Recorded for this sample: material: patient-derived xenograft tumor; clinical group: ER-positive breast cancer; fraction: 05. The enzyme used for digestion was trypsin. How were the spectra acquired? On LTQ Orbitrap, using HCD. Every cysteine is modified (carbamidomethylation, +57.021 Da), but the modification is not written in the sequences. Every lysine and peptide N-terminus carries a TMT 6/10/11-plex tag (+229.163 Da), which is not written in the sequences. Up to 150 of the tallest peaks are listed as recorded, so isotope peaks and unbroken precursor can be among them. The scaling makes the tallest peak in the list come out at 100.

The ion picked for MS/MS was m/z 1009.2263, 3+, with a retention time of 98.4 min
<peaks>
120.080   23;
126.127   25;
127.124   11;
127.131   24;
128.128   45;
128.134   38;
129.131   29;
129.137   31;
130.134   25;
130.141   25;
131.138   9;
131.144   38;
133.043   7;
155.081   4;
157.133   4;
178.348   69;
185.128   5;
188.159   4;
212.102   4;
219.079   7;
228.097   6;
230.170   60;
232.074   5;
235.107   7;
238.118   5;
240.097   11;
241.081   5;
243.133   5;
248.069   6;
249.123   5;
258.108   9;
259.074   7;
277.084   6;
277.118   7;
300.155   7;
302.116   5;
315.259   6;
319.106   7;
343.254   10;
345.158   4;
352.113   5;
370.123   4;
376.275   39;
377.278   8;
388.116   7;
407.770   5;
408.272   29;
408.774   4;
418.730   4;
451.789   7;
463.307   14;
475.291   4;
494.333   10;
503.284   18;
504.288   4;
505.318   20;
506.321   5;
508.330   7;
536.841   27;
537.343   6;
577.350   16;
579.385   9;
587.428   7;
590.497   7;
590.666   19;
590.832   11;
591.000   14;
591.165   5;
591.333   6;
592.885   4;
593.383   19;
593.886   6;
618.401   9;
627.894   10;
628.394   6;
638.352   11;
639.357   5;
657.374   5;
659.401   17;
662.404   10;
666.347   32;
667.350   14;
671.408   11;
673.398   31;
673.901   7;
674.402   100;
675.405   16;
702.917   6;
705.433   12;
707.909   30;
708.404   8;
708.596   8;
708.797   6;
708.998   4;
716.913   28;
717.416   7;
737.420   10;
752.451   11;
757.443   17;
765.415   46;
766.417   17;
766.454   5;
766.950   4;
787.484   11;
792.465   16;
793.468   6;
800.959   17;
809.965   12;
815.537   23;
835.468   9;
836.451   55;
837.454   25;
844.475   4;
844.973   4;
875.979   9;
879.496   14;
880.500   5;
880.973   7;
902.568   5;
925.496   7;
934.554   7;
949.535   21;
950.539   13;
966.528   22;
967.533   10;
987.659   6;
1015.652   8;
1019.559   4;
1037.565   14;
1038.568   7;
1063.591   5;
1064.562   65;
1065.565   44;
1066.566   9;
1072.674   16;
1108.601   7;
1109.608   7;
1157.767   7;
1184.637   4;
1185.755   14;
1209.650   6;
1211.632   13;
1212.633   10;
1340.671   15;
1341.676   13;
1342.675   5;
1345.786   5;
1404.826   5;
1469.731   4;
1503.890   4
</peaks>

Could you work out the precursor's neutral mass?
The value is 3024.657 Da, the product of (m/z − 1.00728) and 3.

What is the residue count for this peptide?
Residues: 21.

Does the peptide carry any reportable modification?
The answer is no.

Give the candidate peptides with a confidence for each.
{"KLDSLGLCSVSCALEFIPNSK": "99%"}

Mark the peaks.
120.08  immonium F
126.13  tag reporter
127.12  tag reporter
127.13  tag reporter
128.13  tag reporter
128.13  tag reporter
129.13  tag reporter
129.14  tag reporter
130.13  tag reporter
130.14  tag reporter
131.14  tag reporter
131.14  tag reporter
133.04  immonium C(cam)
230.17  whole tag
319.11  internal SCA
345.16  internal CAL
376.28  y1+
377.28  y1+ 13C
408.27  b3++
408.77  b3++ 13C
451.79  b4++
463.31  y2+
508.33  b5++
536.84  b6++
537.34  b6++ 13C
577.35  y3+
587.43  b1+
593.38  b7++
593.89  b7++ 13C
657.37  y4-NH3+
673.40  b8++
673.90  b8++ 13C
674.40  y4+
675.41  y4+ 13C
707.91  b9-H2O++
716.91  b9++
717.42  b9++ 13C
757.44  b10-H2O++
766.45  b10++
766.95  b10++ 13C
787.48  y5+
800.96  b11-H2O++
809.97  b11++
815.54  b3+
880.97  b12-H2O++
902.57  b4+
925.50  b13++
934.55  y6+
987.66  a5+
1015.65  b5+
1063.59  y7+
1072.67  b6+
1157.77  a7+
1185.76  b7+
1345.79  b8+
Looks chimeric with: LCYVALDFEQEM[Oxidation]ATAASSSSLEK, 3+, precursor 1008.84. Ions: b2+ 503.28, y2+ 505.32, y3+ 618.40, b3+ 666.35, y4+ 705.43, b4+ 765.42, y5+ 792.47, b5+ 836.45, y6+ 879.50, b6+ 949.54, y7+ 966.53, y8+ 1037.57, b7+ 1064.56, y9+ 1108.60, y10+ 1209.65, b8+ 1211.63, b9+ 1340.67